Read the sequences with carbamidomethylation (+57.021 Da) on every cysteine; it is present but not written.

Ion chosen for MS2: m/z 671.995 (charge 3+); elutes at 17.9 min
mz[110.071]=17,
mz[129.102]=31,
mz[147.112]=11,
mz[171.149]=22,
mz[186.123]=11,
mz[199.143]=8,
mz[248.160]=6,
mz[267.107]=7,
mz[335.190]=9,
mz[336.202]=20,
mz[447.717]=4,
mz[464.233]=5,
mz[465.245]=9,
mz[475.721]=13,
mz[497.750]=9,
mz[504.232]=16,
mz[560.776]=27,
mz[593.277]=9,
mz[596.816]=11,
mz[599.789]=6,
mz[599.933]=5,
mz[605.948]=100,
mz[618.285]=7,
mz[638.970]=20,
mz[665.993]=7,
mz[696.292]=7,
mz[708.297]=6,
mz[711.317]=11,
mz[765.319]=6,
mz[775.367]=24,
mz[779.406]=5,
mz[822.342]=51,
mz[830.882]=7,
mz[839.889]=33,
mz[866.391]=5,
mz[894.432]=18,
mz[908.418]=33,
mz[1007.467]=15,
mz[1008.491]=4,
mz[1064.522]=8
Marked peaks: 605.948 -> y17³⁺; 822.342 -> y8; 908.418 -> y17²⁺; 839.889 -> y16²⁺; 129.102 -> y1-H2O; 560.776 -> y11²⁺; 775.367 -> y15²⁺; 171.149 -> a2; 638.970 -> y18³⁺; 336.202 -> b3; 894.432 -> b8; 110.071 -> immonium H; 504.232 -> y10²⁺; 1007.467 -> y10; 475.721 -> y9²⁺; 596.816 -> b11²⁺; 186.123 -> internal-GK; 147.112 -> y1; 711.317 -> y14²⁺; 465.245 -> b4; 593.277 -> y5; 335.190 -> y3; 1064.522 -> b10; 199.143 -> b2; 618.285 -> y12²⁺; 665.993 -> parent-H2O³⁺; 267.107 -> internal-HE; 830.882 -> y16-H2O²⁺; 765.319 -> y7; 708.297 -> y6; 248.160 -> y2; 779.406 -> b7; 464.233 -> y4; 447.717 -> b8²⁺
Proposed peptides:
- VVHEKADDLGKGGN[Deamidated]EESTK, secure
Share of listed intensity explained: 94%
Bonds covered: 17 of 18
Protein: Superoxide dismutase [Cu-Zn] (SOD1, P00441)
Measured neutral mass: 2012.963 Da
Order not shown by the fragments: A6-D7

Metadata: Organism of origin: Homo sapiens. The experiment used HCD for fragmentation.